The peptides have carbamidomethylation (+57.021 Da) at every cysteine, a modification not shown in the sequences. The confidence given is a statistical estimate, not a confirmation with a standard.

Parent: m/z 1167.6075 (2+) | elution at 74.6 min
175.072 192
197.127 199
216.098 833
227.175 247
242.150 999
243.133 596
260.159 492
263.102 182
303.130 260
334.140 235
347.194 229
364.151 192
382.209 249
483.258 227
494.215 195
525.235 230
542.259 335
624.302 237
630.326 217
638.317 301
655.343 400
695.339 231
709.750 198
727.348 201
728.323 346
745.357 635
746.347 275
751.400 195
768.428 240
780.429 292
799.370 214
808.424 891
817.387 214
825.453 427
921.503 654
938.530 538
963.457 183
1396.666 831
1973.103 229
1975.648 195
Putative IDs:
- ILAQDNLGLPNGLTFDAFSSQL - 90%
Calculated monoisotopic mass: 2333.1903 Da | Mass error: +4.3 ppm | Share of listed intensity explained: 69% | Bonds covered: 7 of 21 | Protein: Nidogen-1 (Nid1, P10493) | Observed mass: 2333.200 Da | Cleavage: one end was not made by the enzyme | Order not fixed by the main ion series: A3-N6, P10-S19, Q21-L22
Ion assignments: 260.159 = y2 | 347.194 = y3 | 1396.666 = y13 | 227.175 = b2 | 655.343 = b6 | 768.428 = b7 | 825.453 = b8 | 938.530 = b9 | 242.150 = y2-H2O | 243.133 = y2-NH3 | 638.317 = b6-NH3 | 751.400 = b7-NH3 | 808.424 = b8-NH3 | 921.503 = b9-NH3 | 175.072 = internal SS | 216.098 = internal SQ | 263.102 = internal FD | 303.130 = internal SSQ | 334.140 = internal FDA | 364.151 = internal TFD | 382.209 = internal GLPN | 483.258 = internal PNGLT | 630.326 = internal PNGLTF

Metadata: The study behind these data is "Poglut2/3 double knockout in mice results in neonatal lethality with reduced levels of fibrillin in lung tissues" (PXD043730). Origin (species): Mus musculus. Protein digestion was performed with trypsin. The instrument was Q Exactive, and the fragmentation method was HCD.